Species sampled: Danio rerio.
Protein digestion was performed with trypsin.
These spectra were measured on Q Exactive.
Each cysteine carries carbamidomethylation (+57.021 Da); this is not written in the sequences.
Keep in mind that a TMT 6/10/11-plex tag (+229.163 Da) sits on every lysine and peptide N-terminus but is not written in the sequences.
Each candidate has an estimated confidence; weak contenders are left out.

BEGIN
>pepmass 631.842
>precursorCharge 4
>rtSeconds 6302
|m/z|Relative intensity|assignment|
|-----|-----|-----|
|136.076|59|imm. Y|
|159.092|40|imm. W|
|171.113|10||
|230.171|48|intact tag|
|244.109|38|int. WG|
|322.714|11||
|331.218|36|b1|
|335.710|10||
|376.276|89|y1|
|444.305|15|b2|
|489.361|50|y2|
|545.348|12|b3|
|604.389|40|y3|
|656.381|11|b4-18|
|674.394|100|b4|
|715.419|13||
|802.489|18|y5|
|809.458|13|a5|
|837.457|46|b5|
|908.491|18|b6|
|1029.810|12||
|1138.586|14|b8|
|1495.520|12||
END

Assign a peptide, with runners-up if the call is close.
TITEYATEIWGVEPTDLK
Assignment confidence: 99%
Close rivals: none

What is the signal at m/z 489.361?
That peak, m/z 489.361, is y2: the last 2 residues (LK), charge 1+.

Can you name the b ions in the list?
b1, b2, b3, b4, b5, b6 and b8.